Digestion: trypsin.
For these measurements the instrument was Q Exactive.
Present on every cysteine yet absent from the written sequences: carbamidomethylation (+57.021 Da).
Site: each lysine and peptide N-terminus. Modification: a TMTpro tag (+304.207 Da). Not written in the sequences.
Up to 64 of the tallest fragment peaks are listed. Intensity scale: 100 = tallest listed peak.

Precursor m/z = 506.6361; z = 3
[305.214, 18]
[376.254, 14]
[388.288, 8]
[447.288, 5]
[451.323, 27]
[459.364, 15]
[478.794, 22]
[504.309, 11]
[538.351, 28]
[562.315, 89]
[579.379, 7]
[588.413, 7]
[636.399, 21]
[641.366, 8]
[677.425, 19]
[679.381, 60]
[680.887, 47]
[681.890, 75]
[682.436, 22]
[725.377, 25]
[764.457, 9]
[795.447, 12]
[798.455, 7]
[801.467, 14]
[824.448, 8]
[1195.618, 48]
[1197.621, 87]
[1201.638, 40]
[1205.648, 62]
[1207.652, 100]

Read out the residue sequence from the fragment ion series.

Taking the precursor at m/z 506.6361 with its charge of 3+, we get a neutral mass of 1516.886 Da.

b-ion ladder, read starting at the N-terminus, from a single proton (1.007):
b1 376.254: +375.247 = A with the terminal +304.21
b2 447.288: +71.034 = A
b3 562.315: +115.027 = D
b4 725.377: +163.062 = Y
b5 824.448: +99.071 = V
How far from the last b ion to MH+ minus water? 675.44 = an unresolved gap

The steps fix AADYV{675.44}, where a mass stands for residues that they leave open.

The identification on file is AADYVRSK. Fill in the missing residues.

675.44 = RSK(+304.21) (calculated 675.435)
The whole peptide comes to 1516.886 Da, against 1516.886 measured.

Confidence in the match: 0.99
Ion assignments:
ion	m/z
y(1)	451.323
y(2)	538.351
y(5)(2+)	478.794
b(1)	376.254
b(2)	447.288
b(3)	562.315
b(4)	725.377
b(5)	824.448
y(3)-NH3	677.425
whole tag	305.214